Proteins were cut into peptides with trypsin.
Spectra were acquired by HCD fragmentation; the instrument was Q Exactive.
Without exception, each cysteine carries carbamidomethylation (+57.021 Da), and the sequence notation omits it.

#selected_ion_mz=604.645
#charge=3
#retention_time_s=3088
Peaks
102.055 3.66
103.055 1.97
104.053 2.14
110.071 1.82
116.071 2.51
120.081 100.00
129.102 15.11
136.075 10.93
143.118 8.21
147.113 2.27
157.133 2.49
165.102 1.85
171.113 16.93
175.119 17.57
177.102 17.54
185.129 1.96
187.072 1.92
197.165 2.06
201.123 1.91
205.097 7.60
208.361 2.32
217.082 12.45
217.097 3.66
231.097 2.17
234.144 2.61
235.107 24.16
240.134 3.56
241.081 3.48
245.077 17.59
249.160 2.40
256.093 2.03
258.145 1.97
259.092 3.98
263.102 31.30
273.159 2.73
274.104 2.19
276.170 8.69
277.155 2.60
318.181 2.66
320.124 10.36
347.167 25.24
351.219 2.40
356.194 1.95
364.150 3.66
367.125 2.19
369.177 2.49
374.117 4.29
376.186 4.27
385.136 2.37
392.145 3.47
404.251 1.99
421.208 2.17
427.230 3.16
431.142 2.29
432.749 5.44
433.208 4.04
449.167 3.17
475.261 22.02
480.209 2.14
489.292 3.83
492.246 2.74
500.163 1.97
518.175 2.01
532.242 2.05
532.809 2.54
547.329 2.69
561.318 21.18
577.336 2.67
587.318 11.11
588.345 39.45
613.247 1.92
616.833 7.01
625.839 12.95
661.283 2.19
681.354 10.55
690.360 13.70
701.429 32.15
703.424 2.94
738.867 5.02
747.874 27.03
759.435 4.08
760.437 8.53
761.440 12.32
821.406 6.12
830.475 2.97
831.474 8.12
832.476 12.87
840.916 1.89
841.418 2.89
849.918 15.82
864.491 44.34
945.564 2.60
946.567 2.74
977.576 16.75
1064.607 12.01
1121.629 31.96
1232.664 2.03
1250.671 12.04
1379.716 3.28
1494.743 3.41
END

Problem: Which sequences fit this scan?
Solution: LGFDEEGSLYILKGDR
Confidence: confident, 99%

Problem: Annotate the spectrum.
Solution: E immonium 102.06, F immonium 120.08, Y immonium 136.08, a2 143.12, b2 171.11, y1 175.12, int GF-CO 177.10, int EG 187.07, int SL 201.12, int GF 205.10, int DE-CO 217.08, int EE-CO 231.10, int GSL-H2O 240.13, int EE-H2O 241.08, int DE 245.08, int LY-CO 249.16, int EGS-H2O 256.09, int GSL 258.15, int EE 259.09, int EGS 274.10, int LY 277.16, b3 318.18, int GFD 320.12, y3 347.17, y6++ 351.22, int DEE 374.12, int FDE 392.15, int GSLY 421.21, int DEEG 431.14, y7++ 432.75, b4 433.21, int GFDE 449.17, y4 475.26, y8++ 489.29, y9++ 532.81, y10++ 561.32, y5 588.35, y11-H2O++ 616.83, y11++ 625.84, y12-H2O++ 681.35, y12++ 690.36, y6 701.43, y13-H2O++ 738.87, y13++ 747.87, y14++ 821.41, y15-H2O++ 840.92, y15-H2O++ iso1 841.42, y15++ 849.92, y7 864.49, y8 977.58, y9 1064.61, y10 1121.63, y11-H2O 1232.66, y11 1250.67, y12 1379.72, y13 1494.74
Likely co-fragmented peptide: DFLAGGVAAAVSK, charge 2, m/z 603.33; its peaks: y1 147.11, y2 234.14, b2 263.10, b3 376.19, y4 404.25, y9 759.44, y10 830.48